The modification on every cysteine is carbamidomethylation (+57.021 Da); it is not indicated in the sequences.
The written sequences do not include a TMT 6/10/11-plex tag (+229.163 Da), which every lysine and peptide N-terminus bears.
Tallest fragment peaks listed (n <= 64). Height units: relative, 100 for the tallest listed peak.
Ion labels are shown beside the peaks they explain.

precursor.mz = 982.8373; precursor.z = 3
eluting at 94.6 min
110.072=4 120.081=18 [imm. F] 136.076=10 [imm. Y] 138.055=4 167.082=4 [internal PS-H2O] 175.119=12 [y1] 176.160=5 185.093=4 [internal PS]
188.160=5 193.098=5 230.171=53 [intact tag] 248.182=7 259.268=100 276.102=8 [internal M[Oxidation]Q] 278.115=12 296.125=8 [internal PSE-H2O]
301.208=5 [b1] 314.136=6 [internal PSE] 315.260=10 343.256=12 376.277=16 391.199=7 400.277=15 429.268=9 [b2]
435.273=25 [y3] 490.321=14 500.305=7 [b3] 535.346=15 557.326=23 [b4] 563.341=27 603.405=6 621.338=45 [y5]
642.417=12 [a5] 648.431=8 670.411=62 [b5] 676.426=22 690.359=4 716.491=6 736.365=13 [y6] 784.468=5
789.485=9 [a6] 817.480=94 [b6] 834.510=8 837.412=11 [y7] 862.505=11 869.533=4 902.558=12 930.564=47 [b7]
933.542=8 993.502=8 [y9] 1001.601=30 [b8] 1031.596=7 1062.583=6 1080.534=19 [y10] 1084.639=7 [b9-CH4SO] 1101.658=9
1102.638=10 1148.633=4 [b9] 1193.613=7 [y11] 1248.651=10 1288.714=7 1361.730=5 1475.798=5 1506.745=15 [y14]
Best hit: AQAGLFLAM[Oxidation]QYPSEISGVTN[Deamidated]ADFLR picked at isotope +1
Reliability: 0.90
PTMs: oxidation on M9 and deamidation on N20; Calculated monoisotopic mass: 2944.4844 Da; From protein: Vegetative protein 296 (sufC, P80866); Position in protein: 80-104; Order not shown by the fragments: Q10-Y11, P12-E14, G17-V18, A21-D22, F23-L24

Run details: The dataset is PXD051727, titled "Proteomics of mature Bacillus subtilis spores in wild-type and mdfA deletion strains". Biological source: Bacillus subtilis PY79. Sample conditions: strain: PY79; material: mature spores; extract: high pH reversed-phase peptide fraction; fraction: 5. Digestion enzyme: trypsin. Measured on Orbitrap Fusion.